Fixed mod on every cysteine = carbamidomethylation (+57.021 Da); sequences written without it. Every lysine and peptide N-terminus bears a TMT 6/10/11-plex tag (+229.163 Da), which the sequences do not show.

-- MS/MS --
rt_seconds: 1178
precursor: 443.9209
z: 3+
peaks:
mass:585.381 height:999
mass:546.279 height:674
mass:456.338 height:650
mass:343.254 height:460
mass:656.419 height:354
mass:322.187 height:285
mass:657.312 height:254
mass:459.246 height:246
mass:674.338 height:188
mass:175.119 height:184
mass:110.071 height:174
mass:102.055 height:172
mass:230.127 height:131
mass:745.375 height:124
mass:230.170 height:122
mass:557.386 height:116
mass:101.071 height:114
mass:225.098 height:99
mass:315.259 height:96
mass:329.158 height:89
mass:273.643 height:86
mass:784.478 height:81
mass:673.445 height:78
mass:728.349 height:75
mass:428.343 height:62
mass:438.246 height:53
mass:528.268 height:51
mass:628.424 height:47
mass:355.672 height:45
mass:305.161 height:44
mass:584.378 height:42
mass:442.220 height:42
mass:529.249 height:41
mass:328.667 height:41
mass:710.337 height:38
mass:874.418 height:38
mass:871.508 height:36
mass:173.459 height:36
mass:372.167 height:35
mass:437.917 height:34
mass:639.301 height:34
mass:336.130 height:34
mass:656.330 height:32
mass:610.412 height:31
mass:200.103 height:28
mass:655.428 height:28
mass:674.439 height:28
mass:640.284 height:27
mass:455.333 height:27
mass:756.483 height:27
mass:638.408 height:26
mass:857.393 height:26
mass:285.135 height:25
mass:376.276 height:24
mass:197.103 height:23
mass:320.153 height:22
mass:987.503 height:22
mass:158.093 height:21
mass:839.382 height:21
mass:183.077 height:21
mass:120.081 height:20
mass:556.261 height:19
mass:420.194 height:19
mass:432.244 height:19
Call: LLEAQSHFR
ID confidence: very high
Mods: only the fixed ones | Theoretical neutral mass: 1328.7404 Da | Precursor error: +0.4 ppm | Explained intensity: 92% | Bonds covered: 8 of 8 | Species: Homo sapiens | Residues whose order the peaks leave open: none
Labelled peaks:
m/z 101.071: immonium Q
m/z 102.055: immonium E
m/z 110.071: immonium H
m/z 120.081: immonium F
m/z 158.093: y1-NH3+
m/z 175.119: y1+
m/z 197.103: SH-CO internal
m/z 200.103: AQ internal
m/z 225.098: SH internal
m/z 230.127: y3++
m/z 230.170: tag ion
m/z 273.643: y4++
m/z 285.135: HF internal
m/z 305.161: y2-NH3+
m/z 315.259: a1+
m/z 322.187: y2+
m/z 328.667: y5-H2O++
m/z 329.158: y5-NH3++
m/z 343.254: b1+
m/z 372.167: SHF internal
m/z 428.343: a2+
m/z 437.917: prec-H2O+++
m/z 438.246: prec-NH3+++
m/z 442.220: y3-NH3+
m/z 456.338: b2+
m/z 459.246: y3+
m/z 528.268: y4-H2O+
m/z 529.249: y4-NH3+
m/z 546.279: y4+
m/z 557.386: a3+
m/z 585.381: b3+
m/z 628.424: a4+
m/z 638.408: b4-H2O+
m/z 656.330: y5-H2O+
m/z 656.419: b4+
m/z 657.312: y5-NH3+
m/z 674.338: y5+
m/z 728.349: y6-NH3+
m/z 745.375: y6+
m/z 756.483: a5+
m/z 784.478: b5+
m/z 857.393: y7-NH3+
m/z 871.508: b6+
m/z 874.418: y7+
m/z 987.503: y8+

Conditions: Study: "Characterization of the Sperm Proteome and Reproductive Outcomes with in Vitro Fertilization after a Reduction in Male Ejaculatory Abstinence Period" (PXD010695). Source species: Homo sapiens. Sample conditions: material: sperm from semen; clinical group: normal. Protease used: trypsin. Measured on Orbitrap Fusion (HCD).